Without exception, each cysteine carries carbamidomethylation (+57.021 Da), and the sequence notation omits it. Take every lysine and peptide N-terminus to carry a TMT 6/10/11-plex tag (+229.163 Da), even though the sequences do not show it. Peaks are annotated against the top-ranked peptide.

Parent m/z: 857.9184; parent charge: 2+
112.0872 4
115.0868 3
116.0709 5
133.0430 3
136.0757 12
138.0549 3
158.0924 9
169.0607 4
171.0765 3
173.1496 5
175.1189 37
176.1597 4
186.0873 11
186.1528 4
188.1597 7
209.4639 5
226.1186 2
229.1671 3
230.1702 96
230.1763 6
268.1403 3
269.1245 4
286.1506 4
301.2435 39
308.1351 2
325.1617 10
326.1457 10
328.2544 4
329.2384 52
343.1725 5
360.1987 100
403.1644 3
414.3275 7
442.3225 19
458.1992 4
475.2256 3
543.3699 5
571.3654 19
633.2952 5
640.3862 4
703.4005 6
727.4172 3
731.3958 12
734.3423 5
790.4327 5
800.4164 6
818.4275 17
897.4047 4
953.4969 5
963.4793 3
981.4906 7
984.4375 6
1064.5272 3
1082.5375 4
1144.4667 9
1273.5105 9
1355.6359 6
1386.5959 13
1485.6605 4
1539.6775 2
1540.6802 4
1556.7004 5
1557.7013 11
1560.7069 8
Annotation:
ion	m/z
imm(R-17)	112.0872
imm(C(cam))	133.0430
imm(Y)	136.0757
y1-17	158.0924
y1	175.1189
internal GQ	186.0873
tag ion	230.1702
y2-17	286.1506
a1	301.2435
b1	329.2384
y3-17	343.1725
y3	360.1987
internal IEC	403.1644
a2	414.3275
b2	442.3225
y4-17	458.1992
y4	475.2256
a3	543.3699
b3	571.3654
y6	633.2952
a4	703.4005
b4	731.3958
y7	734.3423
a5	790.4327
b5-18	800.4164
b5	818.4275
y8	897.4047
a6	953.4969
b6-18	963.4793
b6	981.4906
y9	984.4375
b7-18	1064.5272
b7	1082.5375
y10	1144.4667
y11	1273.5105
b10	1355.6359
y12	1386.5959
Peptide call: VIECSYTSADGQR
Assignment confidence: 99%
Elemental formula: C68[13C]4H116N19[15N]O26S; Monoisotopic mass: 1713.8195 Da; Backbone bonds with an ion: 10 of 12; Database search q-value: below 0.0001; Order not shown by the fragments: S8-A9, G11-Q12

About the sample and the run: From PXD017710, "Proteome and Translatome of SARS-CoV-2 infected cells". The sample analysed here came from Homo sapiens. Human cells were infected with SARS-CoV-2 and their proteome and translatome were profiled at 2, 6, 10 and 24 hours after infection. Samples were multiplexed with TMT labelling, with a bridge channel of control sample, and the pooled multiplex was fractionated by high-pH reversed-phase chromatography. Digestion of the proteins employed trypsin. MS instrument: Q Exactive HF | fragmentation: HCD.